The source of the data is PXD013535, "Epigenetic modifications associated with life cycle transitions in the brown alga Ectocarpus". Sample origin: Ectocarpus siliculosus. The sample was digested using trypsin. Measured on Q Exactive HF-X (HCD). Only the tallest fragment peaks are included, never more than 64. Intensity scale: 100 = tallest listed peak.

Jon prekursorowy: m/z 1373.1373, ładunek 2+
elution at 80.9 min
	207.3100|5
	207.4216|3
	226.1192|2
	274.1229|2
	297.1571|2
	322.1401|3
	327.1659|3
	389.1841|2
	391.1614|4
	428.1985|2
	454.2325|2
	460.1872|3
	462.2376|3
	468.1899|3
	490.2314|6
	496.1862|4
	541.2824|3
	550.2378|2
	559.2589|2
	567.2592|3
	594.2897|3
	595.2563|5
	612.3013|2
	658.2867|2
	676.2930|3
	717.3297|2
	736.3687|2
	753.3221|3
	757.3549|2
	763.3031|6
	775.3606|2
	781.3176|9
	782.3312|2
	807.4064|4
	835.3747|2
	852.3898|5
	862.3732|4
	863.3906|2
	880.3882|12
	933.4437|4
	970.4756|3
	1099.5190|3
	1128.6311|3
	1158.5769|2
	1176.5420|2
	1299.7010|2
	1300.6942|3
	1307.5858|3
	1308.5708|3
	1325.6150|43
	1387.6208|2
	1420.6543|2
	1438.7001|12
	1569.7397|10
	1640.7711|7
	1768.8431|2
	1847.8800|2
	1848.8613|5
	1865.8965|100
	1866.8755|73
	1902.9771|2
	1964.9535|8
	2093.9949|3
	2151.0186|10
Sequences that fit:
#1 TGYC[Propionamide]VGEVPQAMLPEEYANTQFAR [high, 90%]
Modified residues: propionamide on C4 | Chemical formula: C120H181N31O39S2 | Theoretical neutral mass: 2744.2574 Da | Precursor mass error: +1.0 ppm | Bonds covered: 15 of 23 | Protein: non-specific serine/threonine protein kinase (Esi_0060_0082, D8LQT3) | Protein positions: 203-226 | Species: Ectocarpus siliculosus | Precursor neutral mass: 2744.260 Da | Residues whose order the peaks leave open: T1-Y3, P14-E15, N19-R24
Peak assignments:
	207.3100|5 (unknown)
	207.4216|3 (unknown)
	226.1192|2 (internal-PQ)
	274.1229|2 (internal-C[Propionamide]V)
	297.1571|2 (internal-PQA)
	322.1401|3 (b3)
	327.1659|3 (unknown)
	389.1841|2 (unknown)
	391.1614|4 (unknown)
	428.1985|2 (internal-PQAM)
	454.2325|2 (internal-EVPQ)
	460.1872|3 (internal-C[Propionamide]VGE)
	462.2376|3 (unknown)
	468.1899|3 (a4)
	490.2314|6 (unknown)
	496.1862|4 (b4)
	541.2824|3 (internal-PQAML)
	550.2378|2 (unknown)
	559.2589|2 (unknown)
	567.2592|3 (a5)
	594.2897|3 (unknown)
	595.2563|5 (b5)
	612.3013|2 (unknown)
	658.2867|2 (unknown)
	676.2930|3 (unknown)
	717.3297|2 (unknown)
	736.3687|2 (y6)
	753.3221|3 (a7)
	757.3549|2 (unknown)
	763.3031|6 (b7-H2O)
	775.3606|2 (unknown)
	781.3176|9 (b7)
	782.3312|2 (unknown)
	807.4064|4 (y7)
	835.3747|2 (unknown)
	852.3898|5 (a8)
	862.3732|4 (b8-H2O)
	863.3906|2 (unknown)
	880.3882|12 (b8)
	933.4437|4 (y16 2+)
	970.4756|3 (y8)
	1099.5190|3 (y9)
	1128.6311|3 (unknown)
	1158.5769|2 (unknown)
	1176.5420|2 (b11)
	1299.7010|2 (unknown)
	1300.6942|3 (unknown)
	1307.5858|3 (b12)
	1308.5708|3 (unknown)
	1325.6150|43 (y11)
	1387.6208|2 (unknown)
	1420.6543|2 (b13)
	1438.7001|12 (y12)
	1569.7397|10 (y13)
	1640.7711|7 (y14)
	1768.8431|2 (y15)
	1847.8800|2 (y16-H2O)
	1848.8613|5 (y16-NH3)
	1865.8965|100 (y16)
	1866.8755|73 (unknown)
	1902.9771|2 (unknown)
	1964.9535|8 (y17)
	2093.9949|3 (y18)
	2151.0186|10 (y19)